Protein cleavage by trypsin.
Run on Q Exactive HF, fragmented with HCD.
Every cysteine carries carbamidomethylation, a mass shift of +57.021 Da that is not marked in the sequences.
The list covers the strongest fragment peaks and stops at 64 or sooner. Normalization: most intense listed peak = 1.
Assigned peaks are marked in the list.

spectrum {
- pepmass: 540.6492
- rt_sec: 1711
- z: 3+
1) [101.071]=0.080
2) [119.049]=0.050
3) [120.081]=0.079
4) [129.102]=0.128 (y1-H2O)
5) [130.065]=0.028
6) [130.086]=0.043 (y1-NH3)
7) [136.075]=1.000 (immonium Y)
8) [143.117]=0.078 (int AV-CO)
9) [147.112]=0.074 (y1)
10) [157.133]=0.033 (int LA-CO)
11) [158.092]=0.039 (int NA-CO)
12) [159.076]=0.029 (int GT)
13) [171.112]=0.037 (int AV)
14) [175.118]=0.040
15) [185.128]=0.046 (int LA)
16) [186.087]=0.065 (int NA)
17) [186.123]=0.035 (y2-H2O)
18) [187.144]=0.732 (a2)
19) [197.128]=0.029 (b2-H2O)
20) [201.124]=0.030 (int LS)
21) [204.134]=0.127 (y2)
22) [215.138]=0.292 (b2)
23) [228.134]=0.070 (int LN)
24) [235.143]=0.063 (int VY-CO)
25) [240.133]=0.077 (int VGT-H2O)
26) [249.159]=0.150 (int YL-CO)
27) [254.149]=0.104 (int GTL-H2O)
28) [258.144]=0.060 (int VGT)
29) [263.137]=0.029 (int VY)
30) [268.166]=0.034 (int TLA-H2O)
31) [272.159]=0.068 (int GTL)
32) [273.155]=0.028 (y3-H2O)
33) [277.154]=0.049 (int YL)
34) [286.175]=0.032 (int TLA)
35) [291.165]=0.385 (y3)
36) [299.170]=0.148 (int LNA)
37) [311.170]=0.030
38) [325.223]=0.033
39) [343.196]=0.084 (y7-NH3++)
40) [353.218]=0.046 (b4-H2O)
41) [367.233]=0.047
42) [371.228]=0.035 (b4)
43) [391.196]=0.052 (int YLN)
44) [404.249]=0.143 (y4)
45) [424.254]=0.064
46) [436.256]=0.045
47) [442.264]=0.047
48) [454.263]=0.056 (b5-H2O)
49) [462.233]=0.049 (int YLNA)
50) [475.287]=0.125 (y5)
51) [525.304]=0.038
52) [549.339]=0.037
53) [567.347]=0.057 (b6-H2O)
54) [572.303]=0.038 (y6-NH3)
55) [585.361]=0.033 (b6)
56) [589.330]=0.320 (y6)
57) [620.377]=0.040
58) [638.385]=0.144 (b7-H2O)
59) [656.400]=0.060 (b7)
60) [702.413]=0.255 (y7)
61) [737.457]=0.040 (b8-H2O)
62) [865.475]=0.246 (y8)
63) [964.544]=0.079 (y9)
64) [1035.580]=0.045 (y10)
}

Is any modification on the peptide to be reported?
The answer is no.

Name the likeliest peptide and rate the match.
TLVGTLAVYLNALSGK
Reliability: firm
Competing matches: none

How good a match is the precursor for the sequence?
Using the theoretical m/z of 540.6504, one obtains an error of -2.2 ppm.